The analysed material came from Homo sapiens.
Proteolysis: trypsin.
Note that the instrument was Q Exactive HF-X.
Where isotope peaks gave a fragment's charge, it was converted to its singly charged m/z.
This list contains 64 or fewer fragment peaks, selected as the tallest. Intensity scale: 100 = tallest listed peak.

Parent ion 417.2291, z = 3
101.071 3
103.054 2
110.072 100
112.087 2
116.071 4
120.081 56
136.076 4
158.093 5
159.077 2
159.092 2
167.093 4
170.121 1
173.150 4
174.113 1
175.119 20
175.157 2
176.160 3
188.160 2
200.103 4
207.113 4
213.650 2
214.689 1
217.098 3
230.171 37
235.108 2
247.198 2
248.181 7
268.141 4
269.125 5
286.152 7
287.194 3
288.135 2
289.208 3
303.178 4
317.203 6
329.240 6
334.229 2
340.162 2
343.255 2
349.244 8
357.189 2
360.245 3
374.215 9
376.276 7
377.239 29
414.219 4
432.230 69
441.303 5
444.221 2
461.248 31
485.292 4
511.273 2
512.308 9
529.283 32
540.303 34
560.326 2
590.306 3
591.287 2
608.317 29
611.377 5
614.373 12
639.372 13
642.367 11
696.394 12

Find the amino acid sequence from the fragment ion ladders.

Taking the precursor at m/z 417.2291 with its charge of 3+, we get a neutral mass of 1248.665 Da.

y-ion series, C-terminus onward, starting at 19.018 (water plus a proton):
y1 175.119: +156.101 = R
y2 303.178: +128.059 = Q
y3 374.215: +71.037 = A
y4 461.248: +87.033 = S
y5 608.317: +147.069 = F
Going from the last y ion to the whole peptide (MH+): 641.36 = residues not identified by this step

Start at 1.007 (a proton) and follow the b series from the N-terminus:
b1 317.203: +316.196 = S with the terminal +229.16
b2 432.230: +115.027 = D
b3 529.283: +97.053 = P
b4 642.367: +113.084 = L/I

[+229.1629]-SDPLFSAQR, calculated mass 1248.667 Da, is the peptide that was matched. The masses do not tell L from I, so that choice is not read from the ladders.

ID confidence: almost certain
Assigned peaks: 101.071 (Imm-Q), 112.087 (Imm-R-NH3), 120.081 (Imm-F), 158.093 (y(1)-NH3+), 159.077 (int. SA), 175.119 (y(1)+), 200.103 (int. AQ), 207.113 (int. FS-CO), 217.098 (int. FS-H2O), 230.171 (cleaved tag), 235.108 (int. FS), 286.152 (y(2)-NH3+), 289.208 (a(1)+), 303.178 (y(2)+), 317.203 (b(1)+), 357.189 (y(3)-NH3+), 374.215 (y(3)+), 414.219 (b(2)-H2O+), 432.230 (b(2)+), 444.221 (y(4)-NH3+), 461.248 (y(4)+), 511.273 (b(3)-H2O+), 529.283 (b(3)+), 590.306 (y(5)-H2O+), 591.287 (y(5)-NH3+), 608.317 (y(5)+), 614.373 (a(4)+), 642.367 (b(4)+)